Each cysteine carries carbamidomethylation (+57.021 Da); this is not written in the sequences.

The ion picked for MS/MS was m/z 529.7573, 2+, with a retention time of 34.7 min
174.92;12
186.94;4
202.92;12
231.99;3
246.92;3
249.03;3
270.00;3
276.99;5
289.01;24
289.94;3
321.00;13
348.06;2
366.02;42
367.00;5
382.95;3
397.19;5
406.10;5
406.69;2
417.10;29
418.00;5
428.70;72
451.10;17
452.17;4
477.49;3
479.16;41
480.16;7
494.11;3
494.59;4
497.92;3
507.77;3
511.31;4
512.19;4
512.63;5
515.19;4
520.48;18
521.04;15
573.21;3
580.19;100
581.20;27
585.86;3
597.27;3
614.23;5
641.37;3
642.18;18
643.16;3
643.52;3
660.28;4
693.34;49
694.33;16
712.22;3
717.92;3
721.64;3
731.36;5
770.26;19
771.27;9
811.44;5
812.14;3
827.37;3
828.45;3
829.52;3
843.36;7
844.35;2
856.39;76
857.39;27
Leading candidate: AMYLYQGGR
Match confidence: 99%
Modified residues: none
Error: -1.4 ppm
Share of listed intensity explained: 81%
Bonds covered: 6 of 8
Observed mass: 1057.500 Da
Residues whose order the peaks leave open: A1-M2, G8-R9
Fragment ions:
231.99 y2
289.01 y3
417.10 y4
580.19 y5
693.34 y6
856.39 y7
428.70 y7++
202.92 b2
366.02 b3
479.16 b4
642.18 b5
770.26 b6
827.37 b7
348.06 b3-H2O
451.10 a4
614.23 a5
174.92 y1 or a2
520.48 precursor-H2O++
367.00 b3 isotope
418.00 y4 isotope
480.16 b4 isotope
581.20 y5 isotope
643.16 b5 isotope
694.33 y6 isotope
771.27 b6 isotope
857.39 y7 isotope

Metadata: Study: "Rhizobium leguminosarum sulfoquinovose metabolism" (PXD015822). Organism of origin: Rhizobium cf. leguminosarum. Conditions of this sample: material: whole cell lysate; treatment: sulfoquinovose. The protein sample was treated with trypsin for digestion. Spectra from LTQ Orbitrap Elite, fragmentation method CID. Fragments were measured at unit resolution, so match them within 0.5 m/z.